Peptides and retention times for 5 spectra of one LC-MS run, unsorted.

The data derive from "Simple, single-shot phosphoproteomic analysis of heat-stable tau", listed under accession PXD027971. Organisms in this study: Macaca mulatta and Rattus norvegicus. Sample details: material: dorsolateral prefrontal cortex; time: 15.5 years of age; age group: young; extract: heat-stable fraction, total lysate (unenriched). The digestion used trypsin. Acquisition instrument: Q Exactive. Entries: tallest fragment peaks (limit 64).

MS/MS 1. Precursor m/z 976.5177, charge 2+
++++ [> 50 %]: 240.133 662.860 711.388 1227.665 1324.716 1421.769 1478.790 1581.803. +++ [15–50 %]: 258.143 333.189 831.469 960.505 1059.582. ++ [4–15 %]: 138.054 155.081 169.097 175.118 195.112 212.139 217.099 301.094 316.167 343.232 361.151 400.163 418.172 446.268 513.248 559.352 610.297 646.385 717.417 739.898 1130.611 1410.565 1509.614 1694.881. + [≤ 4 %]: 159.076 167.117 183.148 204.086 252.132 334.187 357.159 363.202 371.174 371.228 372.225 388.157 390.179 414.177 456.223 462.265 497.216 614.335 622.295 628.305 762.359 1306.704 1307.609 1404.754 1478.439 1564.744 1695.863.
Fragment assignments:
155.081 → int GP
159.076 → b2
167.117 → int PP-CO
169.097 → int PA
175.118 → y1
195.112 → int PP
217.099 → int LC
240.133 → b3-H2O
252.132 → int GPP
258.143 → b3
316.167 → int VLC
333.189 → y3
343.232 → a4
363.202 → int PPPA
371.174 → int LCGP
371.228 → b4
446.268 → y4
456.223 → b5-H2O
513.248 → b6-H2O
559.352 → y5
610.297 → b7-H2O
614.335 → y12++
628.305 → b7
646.385 → y6
662.860 → y13++
711.388 → y14++
717.417 → y7
739.898 → y15++
831.469 → y8
960.505 → y9
1059.582 → y10
1130.611 → y11
1227.665 → y12
1306.704 → y13-H2O
1324.716 → y13
1404.754 → y14-NH3
1421.769 → y14
1478.790 → y15
1581.803 → y16
1694.881 → y17
Proposed peptides:
1) GTVLCGPPPAVENASLIGTR (near certain, 99%)
Elution time: 121.2 minutes

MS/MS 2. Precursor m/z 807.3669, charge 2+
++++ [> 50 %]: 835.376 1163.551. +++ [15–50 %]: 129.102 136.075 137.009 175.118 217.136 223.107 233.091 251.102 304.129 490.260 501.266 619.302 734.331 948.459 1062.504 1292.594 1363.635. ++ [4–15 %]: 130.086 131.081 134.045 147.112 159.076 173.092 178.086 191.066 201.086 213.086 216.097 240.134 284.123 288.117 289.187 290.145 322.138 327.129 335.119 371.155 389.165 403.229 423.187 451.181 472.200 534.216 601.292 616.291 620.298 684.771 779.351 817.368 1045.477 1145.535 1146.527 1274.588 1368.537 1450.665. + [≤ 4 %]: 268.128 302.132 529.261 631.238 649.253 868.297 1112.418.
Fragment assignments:
131.081 → int SA-CO
136.075 → imm Y
159.076 → int SA
173.092 → int AQ(deam)-CO
175.118 → y1
201.086 → int AQ(deam)
216.097 → int TN
223.107 → a2
233.091 → b2-H2O
251.102 → b2
284.123 → int AQ(deam)T-H2O
288.117 → int SAQ(deam)
290.145 → y2
302.132 → int AQ(deam)T
304.129 → b3-H2O
322.138 → b3
389.165 → int SAQ(deam)T
403.229 → y3
423.187 → a4
451.181 → b4
490.260 → y4
534.216 → b5-H2O
601.292 → y5-H2O
619.302 → y5
734.331 → y6
779.351 → b7
817.368 → y7-H2O
835.376 → y7
948.459 → y8
1045.477 → y9-NH3
1062.504 → y9
1145.535 → y10-H2O
1146.527 → y10-NH3
1163.551 → y10
1274.588 → y11-H2O
1292.594 → y11
1363.635 → y12
1450.665 → y13
Proposed peptides:
1) YSAQ(deam)TNITDESLDR (near certain, 99%)
Elution time: 74.5 minutes

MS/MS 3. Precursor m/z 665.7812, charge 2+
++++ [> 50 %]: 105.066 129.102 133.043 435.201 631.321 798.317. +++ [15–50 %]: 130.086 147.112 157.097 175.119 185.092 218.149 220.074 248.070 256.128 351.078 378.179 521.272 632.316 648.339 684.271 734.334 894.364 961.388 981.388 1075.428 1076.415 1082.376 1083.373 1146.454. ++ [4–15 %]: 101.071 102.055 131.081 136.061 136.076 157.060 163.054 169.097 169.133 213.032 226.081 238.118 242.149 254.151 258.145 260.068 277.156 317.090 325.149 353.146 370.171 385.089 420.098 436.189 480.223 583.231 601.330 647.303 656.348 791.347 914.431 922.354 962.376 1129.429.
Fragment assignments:
136.076 → imm Y
157.097 → a2
175.119 → y1
185.092 → b2
238.118 → b3-H2O
256.128 → b3
353.146 → b4-NH3
370.171 → b4
480.223 → y4
583.231 → y5
798.317 → y7
961.388 → y8
1075.428 → y9
1129.429 → y10-NH3
1146.454 → y10
Proposed peptides:
1) SPANYNTCTTCR (near certain, 99%)
Elution time: 42.8 minutes

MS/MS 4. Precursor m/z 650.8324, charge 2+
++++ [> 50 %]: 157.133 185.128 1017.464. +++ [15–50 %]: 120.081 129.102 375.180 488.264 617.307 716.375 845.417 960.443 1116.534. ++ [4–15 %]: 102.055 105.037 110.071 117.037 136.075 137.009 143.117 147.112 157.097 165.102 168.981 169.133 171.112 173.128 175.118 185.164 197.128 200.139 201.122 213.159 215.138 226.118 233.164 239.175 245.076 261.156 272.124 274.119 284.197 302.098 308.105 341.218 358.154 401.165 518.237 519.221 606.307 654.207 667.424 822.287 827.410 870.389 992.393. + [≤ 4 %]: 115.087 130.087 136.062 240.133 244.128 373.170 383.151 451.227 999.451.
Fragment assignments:
102.055 → imm E
129.102 → int VG-CO
157.097 → int VG
157.133 → a2
175.118 → y1
185.128 → b2
185.164 → int LV-CO
213.159 → int LV
245.076 → int DE
272.124 → int VGD
284.197 → b3
302.098 → int GDE
341.218 → b4
358.154 → y3-NH3
375.180 → y3
401.165 → int VGDE
488.264 → y4
606.307 → y11-H2O++
617.307 → y5
716.375 → y6
827.410 → y7-H2O
845.417 → y7
960.443 → y8
999.451 → y9-H2O
1017.464 → y9
1116.534 → y10
Proposed peptides:
1) ALVGDEVELPCR (near certain, 99%)
Elution time: 103.0 minutes

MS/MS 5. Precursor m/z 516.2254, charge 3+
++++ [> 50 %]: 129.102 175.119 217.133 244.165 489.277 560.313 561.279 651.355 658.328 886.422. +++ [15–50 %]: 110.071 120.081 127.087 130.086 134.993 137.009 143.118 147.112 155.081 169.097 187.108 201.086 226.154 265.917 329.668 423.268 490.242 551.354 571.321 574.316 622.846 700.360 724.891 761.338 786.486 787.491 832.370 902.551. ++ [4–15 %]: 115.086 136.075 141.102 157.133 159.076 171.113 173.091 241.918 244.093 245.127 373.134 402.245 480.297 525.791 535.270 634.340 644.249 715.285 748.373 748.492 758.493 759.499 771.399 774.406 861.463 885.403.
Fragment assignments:
173.091 → a2
175.119 → y1
201.086 → b2
329.668 → y5++
373.134 → int ENE
490.242 → y3
561.279 → y4
644.249 → b6
658.328 → y5
715.285 → b7
761.338 → y6
832.370 → y7
885.403 → y8-H2O
Proposed peptides:
1) AENEEAAACPAWER (near certain, 99%)
Elution time: 73.5 minutes